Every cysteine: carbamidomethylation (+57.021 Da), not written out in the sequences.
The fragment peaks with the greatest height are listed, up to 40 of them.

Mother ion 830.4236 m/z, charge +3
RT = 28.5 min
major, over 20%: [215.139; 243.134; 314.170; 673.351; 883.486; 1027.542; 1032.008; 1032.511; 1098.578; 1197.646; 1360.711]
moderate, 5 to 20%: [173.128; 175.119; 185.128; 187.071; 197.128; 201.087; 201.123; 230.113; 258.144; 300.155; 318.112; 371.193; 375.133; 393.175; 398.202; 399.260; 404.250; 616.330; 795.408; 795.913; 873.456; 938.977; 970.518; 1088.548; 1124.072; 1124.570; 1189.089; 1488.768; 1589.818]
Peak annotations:
404.250	y3 +KEK
616.330	y5 +PD
673.351	y6 +G
883.486	y8 +PI
970.518	y9 +S
1027.542	y10 +G
1098.578	y11 +A
1197.646	y12 +V
1360.711	y13 +Y
1488.768	y14 +Q
1589.818	y15 +T
795.408	y15^2
873.456	y17^2 +GV
938.977	y18^2 +M
1032.008	y20^2 +GE
1088.548	y21^2 +L
1124.072	y22^2 +A
243.134	b2 +IE
314.170	b3 +A
258.144	y2-H2O
300.155	y5-NH3^2
215.139	a2
173.128	internal VT-CO
185.128	internal AL
187.071	internal GE
201.087	internal EA
201.123	internal VT
230.113	internal TQ
318.112	internal GEM
371.193	internal EALG
375.133	internal GEMG
393.175	internal TQY
398.202	internal GPDK
795.913	y15^2 isotope
1032.511	y20^2 isotope
1124.570	y22^2 isotope
Sequence: IEALGEMGVTQYVAGSPIGPDKEK
Match probability: 99%
Other candidates: none in contention
Elemental formula: C109H177N27O37S | Explained intensity: 96% | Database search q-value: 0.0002 | Observed mass: 2488.249 Da | Stretches of unproven order: I1-E2, G5-E6, G8-V9, P17-I18, P20-D21, K22-K24

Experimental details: Sample conditions: organism: SEM1b microbial consortium (Ruminiclostridium thermocellum, Coprothermobacter proteolyticus, Methanothermobacter thermautotrophicus and others); material: cells from culture; medium: spruce cellulose medium; time: 18 h. Enzyme used for proteolysis: trypsin. Tandem mass spectra were obtained on Q Exactive by means of HCD fragmentation.